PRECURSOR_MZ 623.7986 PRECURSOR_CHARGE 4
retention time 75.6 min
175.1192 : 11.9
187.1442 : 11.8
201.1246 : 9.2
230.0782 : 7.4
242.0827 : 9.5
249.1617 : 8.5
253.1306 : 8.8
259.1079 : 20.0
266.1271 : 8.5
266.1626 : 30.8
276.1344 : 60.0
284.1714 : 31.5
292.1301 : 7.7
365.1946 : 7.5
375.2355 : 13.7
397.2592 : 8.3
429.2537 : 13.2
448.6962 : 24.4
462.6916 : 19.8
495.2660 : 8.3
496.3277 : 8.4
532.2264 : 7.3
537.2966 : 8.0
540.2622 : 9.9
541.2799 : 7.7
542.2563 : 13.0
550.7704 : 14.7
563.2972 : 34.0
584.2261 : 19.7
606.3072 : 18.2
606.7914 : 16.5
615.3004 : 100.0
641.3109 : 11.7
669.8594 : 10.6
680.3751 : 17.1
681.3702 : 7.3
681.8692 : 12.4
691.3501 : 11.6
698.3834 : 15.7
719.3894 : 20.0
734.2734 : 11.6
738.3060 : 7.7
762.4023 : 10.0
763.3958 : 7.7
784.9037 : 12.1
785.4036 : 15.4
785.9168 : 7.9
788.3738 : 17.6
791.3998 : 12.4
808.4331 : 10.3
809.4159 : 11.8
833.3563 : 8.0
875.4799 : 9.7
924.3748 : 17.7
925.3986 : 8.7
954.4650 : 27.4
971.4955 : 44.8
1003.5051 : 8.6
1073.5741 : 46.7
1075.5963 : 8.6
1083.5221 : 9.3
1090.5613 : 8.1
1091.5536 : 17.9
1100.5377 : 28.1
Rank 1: C[+57.0215]GTH[+57.0215]APGWMVGAHPTLAQGMVTR (confidence 40%); else [+57.0215]-C[+57.0215]GTHAPGWMVGAHPTLAQGMVTR (confidence 30%)
The peaks do not settle the modification site.
Precursor neutral mass: 2491.165 Da
Identified fragments under the best match:
175.1192 : 11.9 = y1
187.1442 : 11.8 = unassigned
201.1246 : 9.2 = unassigned
230.0782 : 7.4 = unassigned
242.0827 : 9.5 = unassigned
249.1617 : 8.5 = unassigned
253.1306 : 8.8 = unassigned
259.1079 : 20.0 = unassigned
266.1271 : 8.5 = int. GAH
266.1626 : 30.8 = unassigned
276.1344 : 60.0 = unassigned
284.1714 : 31.5 = unassigned
292.1301 : 7.7 = unassigned
365.1946 : 7.5 = int. VGAH
375.2355 : 13.7 = y3
397.2592 : 8.3 = unassigned
429.2537 : 13.2 = unassigned
448.6962 : 24.4 = unassigned
462.6916 : 19.8 = b8²⁺
495.2660 : 8.3 = unassigned
496.3277 : 8.4 = unassigned
532.2264 : 7.3 = unassigned
537.2966 : 8.0 = y10²⁺
540.2622 : 9.9 = unassigned
541.2799 : 7.7 = unassigned
542.2563 : 13.0 = unassigned
550.7704 : 14.7 = unassigned
563.2972 : 34.0 = y5
584.2261 : 19.7 = b5
606.3072 : 18.2 = unassigned
606.7914 : 16.5 = unassigned
615.3004 : 100.0 = unassigned
641.3109 : 11.7 = unassigned
669.8594 : 10.6 = y13²⁺
680.3751 : 17.1 = unassigned
681.3702 : 7.3 = unassigned
681.8692 : 12.4 = unassigned
691.3501 : 11.6 = y6
698.3834 : 15.7 = unassigned
719.3894 : 20.0 = y14²⁺
734.2734 : 11.6 = unassigned
738.3060 : 7.7 = b7
762.4023 : 10.0 = y7
763.3958 : 7.7 = unassigned
784.9037 : 12.1 = y15²⁺
785.4036 : 15.4 = y15²⁺ iso1
785.9168 : 7.9 = unassigned
788.3738 : 17.6 = unassigned
791.3998 : 12.4 = unassigned
808.4331 : 10.3 = unassigned
809.4159 : 11.8 = unassigned
833.3563 : 8.0 = unassigned
875.4799 : 9.7 = y8
924.3748 : 17.7 = b8
925.3986 : 8.7 = unassigned
954.4650 : 27.4 = unassigned
971.4955 : 44.8 = unassigned
1003.5051 : 8.6 = unassigned
1073.5741 : 46.7 = y10
1075.5963 : 8.6 = unassigned
1083.5221 : 9.3 = unassigned
1090.5613 : 8.1 = unassigned
1091.5536 : 17.9 = unassigned
1100.5377 : 28.1 = unassigned

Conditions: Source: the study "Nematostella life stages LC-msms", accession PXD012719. The sample derives from Nematostella vectensis. Peptides were generated by digestion with trypsin. Spectra from Q Exactive, fragmentation method HCD.